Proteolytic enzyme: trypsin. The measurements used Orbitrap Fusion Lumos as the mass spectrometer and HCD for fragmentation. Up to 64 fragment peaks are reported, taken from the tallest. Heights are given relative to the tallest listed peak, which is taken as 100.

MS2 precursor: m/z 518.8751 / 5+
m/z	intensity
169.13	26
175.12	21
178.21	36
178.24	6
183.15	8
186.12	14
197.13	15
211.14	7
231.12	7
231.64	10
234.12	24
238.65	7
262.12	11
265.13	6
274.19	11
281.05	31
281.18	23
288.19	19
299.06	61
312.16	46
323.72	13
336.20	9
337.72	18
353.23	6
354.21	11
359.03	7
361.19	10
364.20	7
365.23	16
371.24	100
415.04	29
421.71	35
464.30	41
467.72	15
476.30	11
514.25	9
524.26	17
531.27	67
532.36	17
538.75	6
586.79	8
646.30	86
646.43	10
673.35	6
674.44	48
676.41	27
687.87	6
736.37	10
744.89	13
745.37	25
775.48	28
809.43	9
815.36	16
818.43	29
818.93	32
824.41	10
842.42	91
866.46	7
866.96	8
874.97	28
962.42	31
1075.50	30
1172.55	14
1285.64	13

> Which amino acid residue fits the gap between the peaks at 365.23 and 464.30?
Observed 99.07, residue mass 99.07, matched to valine (V).

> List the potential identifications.
#1 KHVVPLPDGK(+114.04)STDFLPVDC(+57.02)PVR | near certain, 99%

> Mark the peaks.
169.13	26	internal VP-CO
175.12	21	y1
178.21	36	unknown
178.24	6	unknown
183.15	8	internal PL-CO
186.12	14	y3++
197.13	15	internal VP
211.14	7	internal PL
231.12	7	unknown
231.64	10	unknown
234.12	24	unknown
238.65	7	unknown
262.12	11	unknown
265.13	6	unknown
274.19	11	y2
281.05	31	unknown
281.18	23	b5++
288.19	19	unknown
299.06	61	unknown
312.16	46	internal PVD
323.72	13	unknown
336.20	9	internal HVV
337.72	18	b6++
353.23	6	unknown
354.21	11	y3-NH3
359.03	7	unknown
361.19	10	unknown
364.20	7	unknown
365.23	16	b3
371.24	100	y3
415.04	29	unknown
421.71	35	y7++
464.30	41	b4
467.72	15	unknown
476.30	11	unknown
514.25	9	unknown
524.26	17	unknown
531.27	67	y4
532.36	17	unknown
538.75	6	unknown
586.79	8	unknown
646.30	86	y5
646.43	10	unknown
673.35	6	unknown
674.44	48	b6
676.41	27	unknown
687.87	6	unknown
736.37	10	unknown
744.89	13	b13++
745.37	25	y6
775.48	28	unknown
809.43	9	unknown
815.36	16	unknown
818.43	29	b14++
818.93	32	b14++ isotope
824.41	10	y13++
842.42	91	y7
866.46	7	b15-NH3++
866.96	8	b15-NH3++ isotope
874.97	28	b15++
962.42	31	unknown
1075.50	30	unknown
1172.55	14	unknown
1285.64	13	unknown

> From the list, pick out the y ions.
y1, y2, y3, y4, y5, y6, y7 and y13.